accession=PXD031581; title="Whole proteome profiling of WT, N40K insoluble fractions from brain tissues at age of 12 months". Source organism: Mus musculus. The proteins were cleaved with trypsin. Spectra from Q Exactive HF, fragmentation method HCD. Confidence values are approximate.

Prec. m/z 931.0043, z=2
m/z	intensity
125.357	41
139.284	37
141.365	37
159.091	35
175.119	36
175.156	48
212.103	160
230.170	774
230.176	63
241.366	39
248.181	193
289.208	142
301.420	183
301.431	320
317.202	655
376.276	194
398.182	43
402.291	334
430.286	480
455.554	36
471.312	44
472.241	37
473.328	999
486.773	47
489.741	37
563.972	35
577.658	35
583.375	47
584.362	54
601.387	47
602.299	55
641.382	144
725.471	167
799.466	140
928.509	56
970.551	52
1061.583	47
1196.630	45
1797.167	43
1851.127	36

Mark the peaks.
immonium W (159.091), int. PN (212.103), tag ion (230.170), a1 (289.208), b1 (317.202), y1 (376.276), int. PNW (398.182), a2 (402.291), b2 (430.286), y2 (473.328), y3-H2O (583.375), y3-NH3 (584.362), y3 (601.387), y8-NH3^2 (602.299), b4 (641.382), b6 (928.509), y7-CH4SO (970.551), b9-CH4SO (1196.630)

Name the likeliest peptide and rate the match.
(tmt)-SLPNWTNM(ox)AQPK(tmt), probability 99%

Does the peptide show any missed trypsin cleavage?
No missed sites.

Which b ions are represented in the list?
b1, b2, b4 and b6.

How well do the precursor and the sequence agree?
That is an error of -1.6 ppm, since the calculated m/z is 931.0058.

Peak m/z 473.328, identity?
That's y2 at m/z 473.328, in other words the last 2 residues (PK), charge 1+.